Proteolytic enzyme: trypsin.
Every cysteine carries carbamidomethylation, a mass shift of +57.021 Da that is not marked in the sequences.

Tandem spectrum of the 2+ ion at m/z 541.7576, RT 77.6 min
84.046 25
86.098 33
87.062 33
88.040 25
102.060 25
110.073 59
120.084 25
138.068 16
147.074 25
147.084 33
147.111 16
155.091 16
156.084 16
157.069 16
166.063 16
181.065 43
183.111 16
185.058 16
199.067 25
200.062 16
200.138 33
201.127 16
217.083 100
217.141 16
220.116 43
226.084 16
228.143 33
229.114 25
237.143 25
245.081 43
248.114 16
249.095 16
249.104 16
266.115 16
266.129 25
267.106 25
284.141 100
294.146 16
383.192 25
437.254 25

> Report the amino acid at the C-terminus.
That is glutamine (Q).

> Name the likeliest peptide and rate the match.
DENIDIVHQ - confident, 99%

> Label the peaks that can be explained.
{"84.05": "Imm-E-H2O", "86.10": "Imm-L/I", "88.04": "a1", "110.07": "Imm-H", "147.07": "y1", "217.08": "a2", "245.08": "b2", "266.13": "y2-H2O", "267.11": "y2-NH3", "284.14": "y2", "383.19": "y3"}

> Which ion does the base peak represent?
At m/z 217.083: a2, corresponding to the first 2 residues (DE), charge 1+, minus CO.